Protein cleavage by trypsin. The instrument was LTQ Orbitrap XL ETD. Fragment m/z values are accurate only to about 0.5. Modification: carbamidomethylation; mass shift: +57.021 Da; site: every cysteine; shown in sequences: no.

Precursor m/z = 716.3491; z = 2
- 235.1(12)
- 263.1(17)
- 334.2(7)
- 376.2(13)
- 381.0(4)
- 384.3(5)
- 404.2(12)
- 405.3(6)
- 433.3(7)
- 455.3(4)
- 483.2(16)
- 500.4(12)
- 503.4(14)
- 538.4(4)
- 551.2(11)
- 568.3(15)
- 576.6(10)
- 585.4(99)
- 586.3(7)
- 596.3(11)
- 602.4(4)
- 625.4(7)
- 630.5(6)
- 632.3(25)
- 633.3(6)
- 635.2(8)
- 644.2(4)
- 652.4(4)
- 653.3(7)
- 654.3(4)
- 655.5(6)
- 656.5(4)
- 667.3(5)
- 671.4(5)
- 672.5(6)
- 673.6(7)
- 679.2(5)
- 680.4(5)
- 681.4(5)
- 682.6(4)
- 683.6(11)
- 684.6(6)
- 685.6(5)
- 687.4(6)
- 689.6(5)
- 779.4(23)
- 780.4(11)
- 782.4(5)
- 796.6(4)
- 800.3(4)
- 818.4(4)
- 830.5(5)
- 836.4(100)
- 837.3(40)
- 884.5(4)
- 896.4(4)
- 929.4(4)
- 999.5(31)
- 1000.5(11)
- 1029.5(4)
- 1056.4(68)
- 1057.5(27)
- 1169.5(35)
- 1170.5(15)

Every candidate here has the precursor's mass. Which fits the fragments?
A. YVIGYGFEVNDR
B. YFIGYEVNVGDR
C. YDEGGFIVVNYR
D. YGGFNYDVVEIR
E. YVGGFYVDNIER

A

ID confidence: confident
Fragment annotation: 235.1: a_2; 263.1: b_2; 376.2: b_3; 404.2: y_3; 433.3: b_4; 500.4: y_8 2+; 503.4: y_4; 568.3: a_5; 585.4: y_10 2+; 596.3: b_5; 632.3: y_5; 633.3: y_5 M+1; 653.3: b_6; 779.4: y_6; 780.4: y_6 M+1; 782.4: b_7-H2O; 800.3: b_7; 818.4: y_7-H2O; 836.4: y_7; 837.3: y_7 M+1; 929.4: b_8; 999.5: y_8; 1000.5: y_8 M+1; 1056.4: y_9; 1057.5: y_9 M+1; 1169.5: y_10; 1170.5: y_10 M+1